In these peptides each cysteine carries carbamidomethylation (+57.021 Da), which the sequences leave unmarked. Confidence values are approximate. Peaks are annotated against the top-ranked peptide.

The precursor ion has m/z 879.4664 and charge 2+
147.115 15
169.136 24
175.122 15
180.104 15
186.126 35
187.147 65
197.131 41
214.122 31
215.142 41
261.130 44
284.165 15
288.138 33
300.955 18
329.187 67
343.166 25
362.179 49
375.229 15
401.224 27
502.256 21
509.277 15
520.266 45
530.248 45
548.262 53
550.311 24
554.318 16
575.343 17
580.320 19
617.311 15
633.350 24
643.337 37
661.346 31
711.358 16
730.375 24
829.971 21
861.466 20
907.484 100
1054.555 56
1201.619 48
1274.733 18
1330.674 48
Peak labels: y1 at 147.115 | internal-NV-CO at 186.126 | a2 at 187.147 | b2-H2O at 197.131 | internal-NV at 214.122 | b2 at 215.142 | b3 at 329.187 | internal-NVE at 343.166 | y5 at 509.277 | y6 at 580.320 | y7 at 711.358 | y9 at 907.484 | y10 at 1054.555 | y11 at 1201.619 | y12 at 1330.674
Sequences that fit:
1. TINVEFFPVMAGSAFK [almost certain]
Formula: C83H124N18O22S
Calculated monoisotopic mass: 1756.8858 Da
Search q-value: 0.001
Neutral mass: 1756.918 Da
Specificity: one end was not made by the enzyme
Residues whose order the peaks leave open: T1-I2, P8-V9, G12-F15

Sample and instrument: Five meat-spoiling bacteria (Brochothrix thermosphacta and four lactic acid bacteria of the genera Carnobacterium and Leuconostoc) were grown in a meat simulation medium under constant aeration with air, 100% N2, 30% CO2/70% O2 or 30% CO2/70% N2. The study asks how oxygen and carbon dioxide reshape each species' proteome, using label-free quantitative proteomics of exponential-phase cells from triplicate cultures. The sample: material: bacterial cells; medium: meat simulation medium; time: exponential growth phase. Digestion protease: trypsin. Instrument and fragmentation method: Q Exactive HF-X, HCD.